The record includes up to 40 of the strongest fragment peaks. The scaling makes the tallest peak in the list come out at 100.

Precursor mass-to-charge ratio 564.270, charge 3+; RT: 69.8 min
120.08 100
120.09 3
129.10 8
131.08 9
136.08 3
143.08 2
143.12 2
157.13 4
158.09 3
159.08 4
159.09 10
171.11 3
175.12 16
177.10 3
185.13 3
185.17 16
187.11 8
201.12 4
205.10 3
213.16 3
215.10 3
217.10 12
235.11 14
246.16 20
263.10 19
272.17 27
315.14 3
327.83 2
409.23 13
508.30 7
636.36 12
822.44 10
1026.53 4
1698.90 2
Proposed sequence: FDVDSTGFWQVHPR (prob. 0.99)
Modified residues: none | Matched intensity: 75% | Backbone bonds with an ion: 8 of 13 | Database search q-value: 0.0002
Assignments: 120.08 immonium F, 272.17 y2, 263.10 b2, 175.12 y1, 235.11 a2, 409.23 y3, 636.36 y5, 822.44 y6, 159.09 immonium W, 131.08 int(TG-28), 187.11 int(DV-28), 508.30 y4, 159.08 int(TG), 1026.53 y8, 215.10 int(DV), 205.10 int(GF), 158.09 y1-17, 177.10 int(GF-28)

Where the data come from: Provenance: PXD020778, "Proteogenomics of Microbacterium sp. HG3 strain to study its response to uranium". Taxonomy: Microbacterium sp. Digestion of the proteins employed trypsin. Analysis was carried out on Q Exactive HF.